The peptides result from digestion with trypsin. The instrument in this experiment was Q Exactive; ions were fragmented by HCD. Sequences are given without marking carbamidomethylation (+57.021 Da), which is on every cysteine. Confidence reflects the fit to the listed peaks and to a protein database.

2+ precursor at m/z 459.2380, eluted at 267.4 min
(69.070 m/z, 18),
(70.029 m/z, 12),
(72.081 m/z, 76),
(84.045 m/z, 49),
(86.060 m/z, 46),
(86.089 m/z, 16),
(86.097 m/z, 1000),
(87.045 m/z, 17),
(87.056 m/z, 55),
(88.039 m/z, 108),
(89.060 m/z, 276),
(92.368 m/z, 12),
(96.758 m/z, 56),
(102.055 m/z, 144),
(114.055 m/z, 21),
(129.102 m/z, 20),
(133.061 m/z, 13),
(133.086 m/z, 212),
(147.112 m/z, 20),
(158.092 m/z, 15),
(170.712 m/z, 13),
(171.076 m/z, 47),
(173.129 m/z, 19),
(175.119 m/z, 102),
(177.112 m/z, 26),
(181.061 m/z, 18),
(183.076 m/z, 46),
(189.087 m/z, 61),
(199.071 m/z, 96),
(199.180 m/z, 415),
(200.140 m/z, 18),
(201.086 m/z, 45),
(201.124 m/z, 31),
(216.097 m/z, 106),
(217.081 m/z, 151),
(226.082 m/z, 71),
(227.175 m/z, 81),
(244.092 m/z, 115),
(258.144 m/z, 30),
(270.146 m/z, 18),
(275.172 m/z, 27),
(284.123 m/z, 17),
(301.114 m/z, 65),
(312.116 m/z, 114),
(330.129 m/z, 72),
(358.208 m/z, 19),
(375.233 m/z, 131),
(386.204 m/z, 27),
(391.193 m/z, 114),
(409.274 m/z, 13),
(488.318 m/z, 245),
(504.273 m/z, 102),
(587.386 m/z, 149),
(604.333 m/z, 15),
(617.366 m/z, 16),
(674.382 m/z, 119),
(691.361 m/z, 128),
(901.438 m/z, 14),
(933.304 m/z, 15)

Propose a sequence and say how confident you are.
{"NEGLISER": "high, 99%"}

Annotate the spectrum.
  175.12 y1
  391.19 y3
  504.27 y4
  617.37 y5
  674.38 y6
  244.09 b2
  301.11 b3
  158.09 y1-17
  226.08 b2-18
  87.06 a1
  216.10 a2
  84.05 imm(E-18)
  86.10 imm(L/I)
  102.06 imm(E)

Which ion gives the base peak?
m/z 86.097 represents imm(L/I), namely the immonium ion of leucine or isoleucine.

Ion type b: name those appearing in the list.
b2 and b3.

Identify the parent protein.
Glutathione transferase (TRIADDRAFT_64171, B3S556, Trichoplax adhaerens), residues 129 to 136.

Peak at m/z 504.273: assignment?
The peak at m/z 504.273 is y4: the last 4 residues (ISER), charge 1+.